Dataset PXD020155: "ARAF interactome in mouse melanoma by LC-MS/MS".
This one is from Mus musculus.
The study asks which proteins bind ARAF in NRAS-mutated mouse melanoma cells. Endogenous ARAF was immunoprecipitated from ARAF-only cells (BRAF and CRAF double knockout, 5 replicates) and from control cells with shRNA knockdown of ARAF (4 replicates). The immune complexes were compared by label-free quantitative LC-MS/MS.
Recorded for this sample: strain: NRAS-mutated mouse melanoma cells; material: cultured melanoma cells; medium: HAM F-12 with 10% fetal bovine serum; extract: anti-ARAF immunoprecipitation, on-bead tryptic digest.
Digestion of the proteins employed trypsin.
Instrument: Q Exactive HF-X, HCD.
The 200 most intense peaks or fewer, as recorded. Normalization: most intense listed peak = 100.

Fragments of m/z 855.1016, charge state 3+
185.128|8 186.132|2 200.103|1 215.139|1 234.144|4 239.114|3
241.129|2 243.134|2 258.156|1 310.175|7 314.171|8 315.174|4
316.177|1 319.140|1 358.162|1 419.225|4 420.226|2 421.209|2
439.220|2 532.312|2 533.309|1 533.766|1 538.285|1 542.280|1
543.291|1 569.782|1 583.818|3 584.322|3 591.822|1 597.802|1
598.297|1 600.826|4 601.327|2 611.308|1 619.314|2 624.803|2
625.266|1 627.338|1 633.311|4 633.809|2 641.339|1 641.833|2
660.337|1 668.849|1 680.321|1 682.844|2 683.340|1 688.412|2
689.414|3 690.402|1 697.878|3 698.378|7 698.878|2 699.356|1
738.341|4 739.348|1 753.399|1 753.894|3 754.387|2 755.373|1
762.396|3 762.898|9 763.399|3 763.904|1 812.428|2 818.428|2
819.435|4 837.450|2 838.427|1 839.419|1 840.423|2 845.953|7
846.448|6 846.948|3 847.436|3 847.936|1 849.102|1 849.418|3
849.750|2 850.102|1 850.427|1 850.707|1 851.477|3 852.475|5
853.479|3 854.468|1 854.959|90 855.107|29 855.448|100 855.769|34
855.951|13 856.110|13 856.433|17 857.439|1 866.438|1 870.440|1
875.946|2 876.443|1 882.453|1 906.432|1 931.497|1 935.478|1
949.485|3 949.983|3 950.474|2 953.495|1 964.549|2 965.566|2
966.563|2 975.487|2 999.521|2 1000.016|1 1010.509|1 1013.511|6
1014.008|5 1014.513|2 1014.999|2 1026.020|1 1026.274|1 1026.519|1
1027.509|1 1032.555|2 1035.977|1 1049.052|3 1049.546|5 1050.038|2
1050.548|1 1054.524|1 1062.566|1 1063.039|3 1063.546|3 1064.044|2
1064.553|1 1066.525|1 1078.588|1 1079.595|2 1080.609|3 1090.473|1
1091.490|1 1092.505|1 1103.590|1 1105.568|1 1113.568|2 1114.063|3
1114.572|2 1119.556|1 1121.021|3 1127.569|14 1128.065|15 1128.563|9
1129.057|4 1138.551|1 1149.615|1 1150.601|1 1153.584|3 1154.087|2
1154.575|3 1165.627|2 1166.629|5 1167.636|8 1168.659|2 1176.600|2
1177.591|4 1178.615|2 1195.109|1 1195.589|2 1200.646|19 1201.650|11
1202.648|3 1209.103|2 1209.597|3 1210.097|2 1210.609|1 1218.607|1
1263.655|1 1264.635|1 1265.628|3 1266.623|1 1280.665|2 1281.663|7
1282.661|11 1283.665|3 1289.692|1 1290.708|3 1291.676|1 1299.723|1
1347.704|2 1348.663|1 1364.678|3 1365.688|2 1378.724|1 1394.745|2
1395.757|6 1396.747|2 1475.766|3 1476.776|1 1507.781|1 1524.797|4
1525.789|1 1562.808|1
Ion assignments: 310.175 is y2 +YK | 439.220 is y3 +E | 538.285 is y4 +V | 870.440 is y7 +GFQ | 1153.584 is y19^2 | 258.156 is b2 +TR | 812.428 is b7 | 975.487 is b8 +Y | 1138.551 is b9 +Y | 569.782 is b9^2 | 847.436 is b14^2 | 875.946 is b15^2 +G | 949.485 is b16^2 +F | 1013.511 is b17^2 +Q | 1063.039 is b18^2 +V | 1127.569 is b19^2 +E | 1209.103 is b20^2 +Y | 421.209 is y3-H2O | 241.129 is b2-NH3 | 838.427 is b14-H2O^2 | 1054.524 is b18-NH3^2 | 849.102 is prec-H2O^3 | 849.418 is prec-NH3^3 | 855.107 is prec^3 | 847.936 is b14^2 13C | 849.750 is prec-NH3^3 13C | 876.443 is b15^2 13C | 949.983 is b16^2 13C | 1014.008 is b17^2 13C | 1014.513 is b17^2 13C2 | 1063.546 is b18^2 13C | 1064.044 is b18^2 13C2 | 1064.553 is b18^2 13C3 | 1128.065 is b19^2 13C | 1128.563 is b19^2 13C2 | 1129.057 is b19^2 13C3 | 1154.087 is y19^2 13C | 1209.597 is b20^2 13C | 1210.097 is b20^2 13C2 | 1210.609 is b20^2 13C3
Candidates:
* TRPSEQLYYLSRAQGFQVEYK [99%]
Modified residues: none; Error: -1.4 ppm; Cleavages seen: 11 of 20; Organism: Mus musculus; Observed mass: 2562.283 Da; Residues the ladder does not order: T1-R2, P3-L7, L10-Q14
Apparently also in the isolation window: ALELDSNLYRIGQSK (2+), giving 185.128 is b2 | 234.144 is y2 | 314.171 is b3 | 419.225 is y4 | 532.312 is y5 | 542.280 is b5 | 688.412 is y6 | 851.477 is y7 | 1165.627 is y10 | 1280.665 is y11